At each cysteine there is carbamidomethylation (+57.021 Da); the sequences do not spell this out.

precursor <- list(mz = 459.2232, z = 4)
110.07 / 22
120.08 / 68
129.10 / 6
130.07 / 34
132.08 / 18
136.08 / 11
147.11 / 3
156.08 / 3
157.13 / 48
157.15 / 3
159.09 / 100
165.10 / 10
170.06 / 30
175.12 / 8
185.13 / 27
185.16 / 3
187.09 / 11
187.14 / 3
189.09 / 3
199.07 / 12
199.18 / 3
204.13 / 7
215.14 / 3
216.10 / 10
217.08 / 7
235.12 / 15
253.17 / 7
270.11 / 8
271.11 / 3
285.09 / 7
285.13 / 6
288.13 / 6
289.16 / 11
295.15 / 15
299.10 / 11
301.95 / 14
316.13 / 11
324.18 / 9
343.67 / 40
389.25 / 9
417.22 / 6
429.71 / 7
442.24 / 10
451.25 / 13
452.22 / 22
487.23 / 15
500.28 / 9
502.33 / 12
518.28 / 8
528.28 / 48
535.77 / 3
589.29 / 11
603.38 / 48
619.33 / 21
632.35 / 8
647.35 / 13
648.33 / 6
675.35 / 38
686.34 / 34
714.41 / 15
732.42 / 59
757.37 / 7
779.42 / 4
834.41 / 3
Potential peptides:
* LREEFWDTAPHYGGR (0.99)
Modified residues: none | Calculated mass: 1832.8594 Da | Precursor neutral mass: 1832.864 Da | Order not shown by the fragments: L1-E4
Labelled peaks:
175.12	y1
289.16	y3
452.22	y4
589.29	y5
295.15	y5++
686.34	y6
343.67	y6++
757.37	y7
429.71	y8++
487.23	y9++
528.28	b4
675.35	b5
253.17	b2-NH3
500.28	a4
189.09	int(DT-CO)
199.07	int(DT-H2O)
217.08	int(DT)
235.12	int(PH)
110.07	imm H
120.08	imm F
136.08	imm Y
159.09	imm W

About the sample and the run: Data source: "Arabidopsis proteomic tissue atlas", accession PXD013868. The specimen is from Arabidopsis thaliana. Recorded for this sample: strain: Columbia-0; genotype: wild type. The enzyme used for digestion was trypsin. Mass spectrometer Q Exactive HF, fragmentation HCD.